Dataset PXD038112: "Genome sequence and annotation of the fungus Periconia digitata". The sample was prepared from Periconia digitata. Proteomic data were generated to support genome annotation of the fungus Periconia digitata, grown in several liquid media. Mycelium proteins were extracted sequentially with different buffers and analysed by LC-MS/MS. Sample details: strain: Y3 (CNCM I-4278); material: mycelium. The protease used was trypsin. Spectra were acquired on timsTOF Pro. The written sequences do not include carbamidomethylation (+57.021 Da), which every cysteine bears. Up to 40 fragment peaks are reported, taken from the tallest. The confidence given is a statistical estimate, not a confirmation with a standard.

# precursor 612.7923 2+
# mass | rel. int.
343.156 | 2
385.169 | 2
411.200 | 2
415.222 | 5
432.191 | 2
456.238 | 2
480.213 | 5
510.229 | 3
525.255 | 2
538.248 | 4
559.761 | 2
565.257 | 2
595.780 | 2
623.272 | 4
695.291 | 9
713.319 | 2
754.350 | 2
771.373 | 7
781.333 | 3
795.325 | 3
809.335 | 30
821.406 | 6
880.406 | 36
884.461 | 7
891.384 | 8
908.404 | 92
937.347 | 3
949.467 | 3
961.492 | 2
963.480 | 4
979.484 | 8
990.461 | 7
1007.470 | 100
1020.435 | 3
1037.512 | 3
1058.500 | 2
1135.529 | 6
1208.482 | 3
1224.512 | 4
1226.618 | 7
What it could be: {"GEEIHENVVQA": "95%"}
PTMs: none
Molecular formula: C51H81N15O20
Calculated monoisotopic mass: 1223.5782 Da
Mass error: -6.7 ppm
Bond coverage: 5 of 10
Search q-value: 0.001
Neutral mass: 1223.570 Da
Interpreted peaks:
- b9, 1007.470
- b8, 908.404
- a8, 880.406
- b7, 809.335
- b6, 695.291
- b8-NH3, 891.384
- b10, 1135.529
- internal-HENV, 480.213
- internal-ENV, 343.156